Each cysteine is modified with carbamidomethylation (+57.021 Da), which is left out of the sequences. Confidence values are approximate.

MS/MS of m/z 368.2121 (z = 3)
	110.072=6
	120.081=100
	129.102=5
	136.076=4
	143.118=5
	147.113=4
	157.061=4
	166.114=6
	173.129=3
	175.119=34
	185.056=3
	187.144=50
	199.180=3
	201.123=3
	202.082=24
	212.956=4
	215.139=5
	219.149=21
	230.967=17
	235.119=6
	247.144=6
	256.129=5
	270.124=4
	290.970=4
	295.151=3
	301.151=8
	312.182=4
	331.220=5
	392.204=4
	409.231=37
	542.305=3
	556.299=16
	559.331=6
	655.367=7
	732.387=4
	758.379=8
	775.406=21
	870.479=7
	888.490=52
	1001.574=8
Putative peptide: TLLSEVERR
Conf.: 99%
Close rivals: none
PTMs: none
Share of listed intensity explained: 39%
Measured neutral mass: 1101.614 Da
Annotated peaks: {"175.119": "y1+", "331.220": "y2+", "166.114": "y2++", "559.331": "y4+", "775.406": "y6+", "888.490": "y7+", "1001.574": "y8+", "215.139": "b2+", "542.305": "y4-NH3+", "758.379": "y6-NH3+", "870.479": "y7-H2O+", "187.144": "a2+"}

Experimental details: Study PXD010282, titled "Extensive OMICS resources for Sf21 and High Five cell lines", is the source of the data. The study covers Spodoptera frugiperda and Trichoplusia ni. The sample: strain: Sf21; material: cells; extract: tryptic peptides, high pH reversed-phase prefractionated; method: MaxQuant Andromeda peak list, HCD FTMS. Peptides were generated by digestion with trypsin. The software merged each recognised isotope cluster into one peak at charge 1.